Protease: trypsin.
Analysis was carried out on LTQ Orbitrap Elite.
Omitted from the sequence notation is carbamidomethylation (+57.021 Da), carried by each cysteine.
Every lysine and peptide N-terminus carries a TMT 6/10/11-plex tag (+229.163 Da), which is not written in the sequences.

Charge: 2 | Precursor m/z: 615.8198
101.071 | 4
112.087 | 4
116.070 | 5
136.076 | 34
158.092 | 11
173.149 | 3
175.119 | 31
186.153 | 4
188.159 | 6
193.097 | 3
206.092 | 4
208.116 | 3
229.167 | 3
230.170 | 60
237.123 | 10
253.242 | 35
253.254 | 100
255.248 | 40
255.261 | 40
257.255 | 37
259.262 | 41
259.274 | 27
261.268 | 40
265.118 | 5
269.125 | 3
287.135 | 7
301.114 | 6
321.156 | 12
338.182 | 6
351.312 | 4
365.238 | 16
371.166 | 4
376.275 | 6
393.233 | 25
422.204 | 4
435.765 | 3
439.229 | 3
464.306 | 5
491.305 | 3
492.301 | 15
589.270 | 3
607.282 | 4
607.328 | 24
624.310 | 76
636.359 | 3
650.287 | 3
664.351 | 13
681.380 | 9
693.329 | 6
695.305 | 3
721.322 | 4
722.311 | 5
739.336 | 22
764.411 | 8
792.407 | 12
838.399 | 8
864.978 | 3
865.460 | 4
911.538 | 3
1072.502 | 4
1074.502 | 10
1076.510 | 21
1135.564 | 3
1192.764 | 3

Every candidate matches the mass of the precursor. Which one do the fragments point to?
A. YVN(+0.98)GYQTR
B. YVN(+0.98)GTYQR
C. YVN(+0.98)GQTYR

The peptide is YVN(+0.98)GQTYR (C). Ion matches (b and y): 8 for A, 8 for B and 11 for C.

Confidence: secure
Fragment assignments:
m/z 101.07: Imm-Q
m/z 112.09: Imm-R-17
m/z 136.08: Imm-Y
m/z 158.09: y1-17
m/z 175.12: y1
m/z 230.17: cleaved tag
m/z 269.13: int GQT-18
m/z 287.14: int GQT
m/z 301.11: int N(+0.98)GQ
m/z 321.16: y2-17
m/z 338.18: y2
m/z 365.24: a1
m/z 393.23: b1
m/z 422.20: y3-17
m/z 439.23: y3
m/z 464.31: a2
m/z 492.30: b2
m/z 607.28: y5-17
m/z 607.33: b3
m/z 624.31: y5
m/z 636.36: a4
m/z 664.35: b4
m/z 721.32: y6-18
m/z 722.31: y6-17
m/z 739.34: y6
m/z 764.41: a5
m/z 792.41: b5
m/z 838.40: y7